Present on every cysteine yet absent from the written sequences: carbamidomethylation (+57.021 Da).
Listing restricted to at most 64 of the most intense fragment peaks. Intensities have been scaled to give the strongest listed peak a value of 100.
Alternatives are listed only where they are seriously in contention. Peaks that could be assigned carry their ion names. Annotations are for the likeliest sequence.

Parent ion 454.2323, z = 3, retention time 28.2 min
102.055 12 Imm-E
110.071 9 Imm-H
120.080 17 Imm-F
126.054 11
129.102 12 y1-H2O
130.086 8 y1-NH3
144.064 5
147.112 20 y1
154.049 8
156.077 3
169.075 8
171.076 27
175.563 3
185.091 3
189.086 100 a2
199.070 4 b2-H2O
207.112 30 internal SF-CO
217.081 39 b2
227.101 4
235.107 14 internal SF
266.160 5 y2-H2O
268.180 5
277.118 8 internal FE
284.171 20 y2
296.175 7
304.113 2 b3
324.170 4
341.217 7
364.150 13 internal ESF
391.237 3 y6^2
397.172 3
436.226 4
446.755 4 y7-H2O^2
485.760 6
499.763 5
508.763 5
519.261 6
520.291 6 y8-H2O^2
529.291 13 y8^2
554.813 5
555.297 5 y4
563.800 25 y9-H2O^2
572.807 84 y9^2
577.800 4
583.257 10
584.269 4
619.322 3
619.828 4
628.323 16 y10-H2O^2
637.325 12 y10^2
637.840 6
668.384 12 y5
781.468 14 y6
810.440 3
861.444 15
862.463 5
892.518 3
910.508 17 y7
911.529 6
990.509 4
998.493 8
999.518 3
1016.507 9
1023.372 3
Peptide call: SESFELLRDHK, very high, 99%
Calculated monoisotopic mass: 1359.6783 Da; Share of listed intensity explained: 71%; Source protein: Regulator of microtubule dynamics protein 2 (RMDN2, Q96LZ7); Residues: 197-207; Species: Homo sapiens; Measured neutral mass: 1359.675 Da

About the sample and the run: This sample is of Homo sapiens origin. Peptides were generated by digestion with trypsin. How were the ions fragmented? By HCD.